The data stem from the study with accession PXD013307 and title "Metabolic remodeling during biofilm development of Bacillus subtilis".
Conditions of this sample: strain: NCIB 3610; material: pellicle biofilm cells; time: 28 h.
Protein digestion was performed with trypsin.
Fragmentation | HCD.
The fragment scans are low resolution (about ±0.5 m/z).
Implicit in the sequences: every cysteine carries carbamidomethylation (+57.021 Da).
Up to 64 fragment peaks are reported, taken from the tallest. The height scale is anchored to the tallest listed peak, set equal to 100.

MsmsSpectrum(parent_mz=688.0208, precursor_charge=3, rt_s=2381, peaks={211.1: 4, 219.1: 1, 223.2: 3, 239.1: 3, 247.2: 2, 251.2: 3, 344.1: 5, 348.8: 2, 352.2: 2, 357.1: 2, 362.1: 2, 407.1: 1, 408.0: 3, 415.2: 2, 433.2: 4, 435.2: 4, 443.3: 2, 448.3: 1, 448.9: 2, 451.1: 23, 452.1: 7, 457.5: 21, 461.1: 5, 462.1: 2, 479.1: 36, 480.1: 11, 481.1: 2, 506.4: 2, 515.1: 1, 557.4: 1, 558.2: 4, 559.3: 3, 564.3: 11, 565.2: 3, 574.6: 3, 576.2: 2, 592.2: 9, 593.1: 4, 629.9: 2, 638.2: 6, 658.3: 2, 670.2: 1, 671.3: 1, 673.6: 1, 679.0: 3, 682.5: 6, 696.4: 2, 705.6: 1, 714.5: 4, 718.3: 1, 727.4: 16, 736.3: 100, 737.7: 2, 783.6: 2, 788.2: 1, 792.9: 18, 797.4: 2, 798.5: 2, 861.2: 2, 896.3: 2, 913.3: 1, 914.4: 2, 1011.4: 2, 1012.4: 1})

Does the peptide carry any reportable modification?
Yes. What should be reported: cyclisation to pyroglutamate on the N-terminus.

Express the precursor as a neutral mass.
2061.041 Da. Working: subtract the proton mass 1.00728 from the m/z, then multiply by 3.

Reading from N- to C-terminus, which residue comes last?
R = arginine.

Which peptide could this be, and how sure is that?
[Gln->pyro-Glu]-QETHLPVFVDVTHSTGRR [confident]

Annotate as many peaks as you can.
ion	m/z
b2-H2O	223.2
y7²⁺	408.0
a4	451.1
y8²⁺	457.5
b4-H2O	461.1
b4-H2O iso1	462.1
b4	479.1
b4 iso1	480.1
y5-H2O	558.2
y10²⁺ or a5	564.3
y5	576.2
b5	592.2
b5 iso1	593.1
y13²⁺	736.3
y14²⁺	792.9
y7-NH3	797.4

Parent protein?
Protein AroA(G) (aroA, P39912), residues 284 to 301.

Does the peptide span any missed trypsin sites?
Total missed: 1 (after R17).

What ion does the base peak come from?
m/z 736.3 is y13²⁺: the last 13 residues (PVFVDVTHSTGRR), charge 2+.

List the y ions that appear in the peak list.
y5, y7, y8, y13 and y14.